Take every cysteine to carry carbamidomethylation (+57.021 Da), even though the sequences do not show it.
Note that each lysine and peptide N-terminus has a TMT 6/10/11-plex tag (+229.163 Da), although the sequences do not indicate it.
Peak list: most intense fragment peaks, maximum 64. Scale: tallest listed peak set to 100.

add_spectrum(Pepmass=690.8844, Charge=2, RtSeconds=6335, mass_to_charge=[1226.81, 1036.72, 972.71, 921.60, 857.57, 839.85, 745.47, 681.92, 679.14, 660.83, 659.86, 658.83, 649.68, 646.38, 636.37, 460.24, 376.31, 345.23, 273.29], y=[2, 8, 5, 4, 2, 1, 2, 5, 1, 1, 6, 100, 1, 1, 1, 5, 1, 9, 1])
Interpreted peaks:
y1+ +K: 376.31
y3+ +M(ox)L: 636.37
y5+ +WV: 921.60
y6+ +D: 1036.72
b1+ +N(deam): 345.23
b2+ +D: 460.24
b3+ +W: 646.38
b4+ +V: 745.47
prec-H2O++: 681.92
Proposed sequence: N(deam)DWVM(ox)LK (prob. 0.99)
Mods: deamidation on N1 and oxidation on M5
Chemical formula: C57[13C]8H103N11[15N]2O17S
Calculated mass: 1379.7525 Da
Intensity explained: 23%
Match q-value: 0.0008
Protein's organism: Paratrimastix pyriformis

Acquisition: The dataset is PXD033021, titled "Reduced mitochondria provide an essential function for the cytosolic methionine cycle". The material is from Paratrimastix pyriformis. Sample details: material: cells; tmt channels: differential centrifugation subcellular fractions (LOPIT). The enzyme used for digestion was trypsin. How were the spectra acquired? On Orbitrap Fusion, using CID. Fragment masses are of low resolution, good to about 0.5 m/z.